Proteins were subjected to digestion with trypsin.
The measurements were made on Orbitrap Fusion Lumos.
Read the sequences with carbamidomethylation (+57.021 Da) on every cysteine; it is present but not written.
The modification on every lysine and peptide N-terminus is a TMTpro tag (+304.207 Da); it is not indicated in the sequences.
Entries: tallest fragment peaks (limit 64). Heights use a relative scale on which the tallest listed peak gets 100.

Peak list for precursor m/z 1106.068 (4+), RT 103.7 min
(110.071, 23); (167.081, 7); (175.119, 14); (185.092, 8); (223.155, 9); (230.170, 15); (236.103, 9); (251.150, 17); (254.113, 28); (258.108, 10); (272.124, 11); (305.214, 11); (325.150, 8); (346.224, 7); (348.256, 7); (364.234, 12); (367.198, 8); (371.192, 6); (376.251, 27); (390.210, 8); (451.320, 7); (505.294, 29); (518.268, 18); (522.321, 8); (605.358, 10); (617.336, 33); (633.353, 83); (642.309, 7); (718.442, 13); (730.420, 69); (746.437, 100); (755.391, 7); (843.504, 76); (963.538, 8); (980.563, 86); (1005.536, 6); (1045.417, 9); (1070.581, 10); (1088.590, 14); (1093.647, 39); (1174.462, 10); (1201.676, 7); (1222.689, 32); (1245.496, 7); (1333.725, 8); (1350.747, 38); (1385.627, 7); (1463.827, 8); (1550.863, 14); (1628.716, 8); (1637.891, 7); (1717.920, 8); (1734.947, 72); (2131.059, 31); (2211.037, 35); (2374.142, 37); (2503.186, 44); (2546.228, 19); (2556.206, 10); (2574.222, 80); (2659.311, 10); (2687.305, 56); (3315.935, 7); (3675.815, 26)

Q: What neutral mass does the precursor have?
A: It comes to 4420.243 Da, via (m/z − 1.00728) × 4.

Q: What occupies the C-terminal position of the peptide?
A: Arginine [R].

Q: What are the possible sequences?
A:
1) AEQLPSSALQGSEQREDQDEALPSSIQELHLLVQNTR [very strong]

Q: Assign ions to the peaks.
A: Imm-H = 110.071, int(PS-H2O) = 167.081, y1 = 175.119, int(PS) = 185.092, int(LH-CO) = 223.155, int(LH) = 251.150, int(PSS-H2O) = 254.113, int(EQ) = 258.108, int(PSS) = 272.124, whole tag = 305.214, a1 = 348.256, int(LHL) = 364.234, int(EQL) = 371.192, b1 = 376.251, y3 = 390.210, b2 = 505.294, y4 = 518.268, a3 = 605.358, y5 = 617.336, b3 = 633.353, int(PSSIQE) = 642.309, a4 = 718.442, y6 = 730.420, b4 = 746.437, y8-NH3 = 963.538, y8 = 980.563, b8-H2O = 1070.581, b8 = 1088.590, y9 = 1093.647, b9 = 1201.676, y10 = 1222.689, y11-NH3 = 1333.725, y11 = 1350.747, y12 = 1463.827, y13 = 1550.863, y14 = 1637.891, y15-NH3 = 1717.920, y15 = 1734.947, b17 = 2131.059, b19 = 2374.142, b20 = 2503.186, a21 = 2546.228, b21-H2O = 2556.206, b21 = 2574.222, a22 = 2659.311, b22 = 2687.305, y33 = 3675.815

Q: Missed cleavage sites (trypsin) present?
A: missed=1; after R15.

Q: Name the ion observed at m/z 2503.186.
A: The identity of the m/z 2503.186 peak is b20: the first 20 residues (AEQLPSSALQGSEQREDQDE), charge 1+.